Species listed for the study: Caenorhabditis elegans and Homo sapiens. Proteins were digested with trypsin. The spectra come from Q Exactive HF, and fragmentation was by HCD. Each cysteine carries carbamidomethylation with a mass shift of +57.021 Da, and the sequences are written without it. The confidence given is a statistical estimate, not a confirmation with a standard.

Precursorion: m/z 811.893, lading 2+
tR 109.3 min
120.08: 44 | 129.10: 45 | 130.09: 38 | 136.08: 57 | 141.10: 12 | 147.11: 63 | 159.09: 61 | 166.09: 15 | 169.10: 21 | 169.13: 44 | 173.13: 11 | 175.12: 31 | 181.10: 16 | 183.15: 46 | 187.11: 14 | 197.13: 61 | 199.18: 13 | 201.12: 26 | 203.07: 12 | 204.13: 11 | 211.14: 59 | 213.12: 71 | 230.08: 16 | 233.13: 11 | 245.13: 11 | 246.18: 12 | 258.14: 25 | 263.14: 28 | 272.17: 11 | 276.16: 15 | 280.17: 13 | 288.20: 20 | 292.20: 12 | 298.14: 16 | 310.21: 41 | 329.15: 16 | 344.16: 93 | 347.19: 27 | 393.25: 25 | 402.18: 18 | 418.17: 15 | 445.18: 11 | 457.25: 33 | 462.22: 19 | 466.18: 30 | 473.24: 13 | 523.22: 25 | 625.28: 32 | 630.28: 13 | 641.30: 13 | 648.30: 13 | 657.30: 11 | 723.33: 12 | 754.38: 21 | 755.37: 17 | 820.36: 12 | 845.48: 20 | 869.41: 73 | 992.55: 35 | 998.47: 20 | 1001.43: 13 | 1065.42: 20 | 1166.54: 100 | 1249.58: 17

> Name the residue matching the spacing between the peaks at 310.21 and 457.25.
The match is methionine (M) with oxidation: gap 147.04, residue mass 147.04.

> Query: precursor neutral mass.
From (m/z − 1.00728) × 2 we get 1621.771 Da.

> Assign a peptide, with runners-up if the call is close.
1) LPVM(ox)PAEPFYDAEK | firm

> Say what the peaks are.
* 120.08 = immonium F
* 129.10 = y_1-H2O
* 130.09 = y_1-NH3
* 136.08 = immonium Y
* 141.10 = internal PA-CO
* 147.11 = y_1
* 169.10 = internal PA
* 169.13 = internal PV-CO
* 183.15 = a_2
* 197.13 = internal PV
* 211.14 = b_2
* 245.13 = internal PF
* 258.14 = y_2-H2O
* 276.16 = y_2
* 292.20 = b_3-H2O
* 298.14 = internal PAE
* 310.21 = b_3
* 344.16 = internal PVM(ox)
* 347.19 = y_3
* 393.25 = b_4-CH4SO
* 457.25 = b_4
* 462.22 = y_4
* 523.22 = internal PFYD
* 625.28 = y_5
* 641.30 = internal PVM(ox)PAE
* 657.30 = y_11^2
* 754.38 = b_7
* 869.41 = y_7
* 1166.54 = y_10
* 1249.58 = y_11-CH4SO

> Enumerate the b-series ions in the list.
b2, b3, b4 and b7.